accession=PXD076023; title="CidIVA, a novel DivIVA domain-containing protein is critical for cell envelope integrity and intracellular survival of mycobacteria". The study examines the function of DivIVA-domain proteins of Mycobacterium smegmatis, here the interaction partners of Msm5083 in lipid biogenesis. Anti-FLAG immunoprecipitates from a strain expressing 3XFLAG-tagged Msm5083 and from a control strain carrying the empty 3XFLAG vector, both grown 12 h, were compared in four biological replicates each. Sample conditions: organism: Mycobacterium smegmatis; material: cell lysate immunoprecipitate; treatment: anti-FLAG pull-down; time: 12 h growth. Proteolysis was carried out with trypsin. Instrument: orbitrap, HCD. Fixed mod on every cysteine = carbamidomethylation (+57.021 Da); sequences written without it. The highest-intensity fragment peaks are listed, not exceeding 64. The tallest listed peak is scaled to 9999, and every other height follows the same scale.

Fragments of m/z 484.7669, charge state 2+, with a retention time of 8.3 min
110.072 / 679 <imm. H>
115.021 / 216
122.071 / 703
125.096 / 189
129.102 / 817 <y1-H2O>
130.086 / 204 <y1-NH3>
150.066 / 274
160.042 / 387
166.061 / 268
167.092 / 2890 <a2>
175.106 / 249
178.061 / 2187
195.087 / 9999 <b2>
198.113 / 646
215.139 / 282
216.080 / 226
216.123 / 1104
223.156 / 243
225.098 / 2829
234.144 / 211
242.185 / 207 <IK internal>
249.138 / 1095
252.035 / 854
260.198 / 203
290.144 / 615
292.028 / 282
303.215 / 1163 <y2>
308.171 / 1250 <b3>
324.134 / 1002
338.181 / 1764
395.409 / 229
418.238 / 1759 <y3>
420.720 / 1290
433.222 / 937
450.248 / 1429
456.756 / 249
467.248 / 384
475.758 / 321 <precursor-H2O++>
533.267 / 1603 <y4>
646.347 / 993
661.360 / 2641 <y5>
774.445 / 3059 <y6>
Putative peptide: GHIKDDRK
Confidence: 0.99
Modified residues: none
Chemical formula: C40H69N15O13
Monoisotopic mass: 967.5199 Da
Share of listed intensity explained: 55%
Precursor neutral mass: 967.519 Da
Order not fixed by the main ion series: G1-H2, R7-K8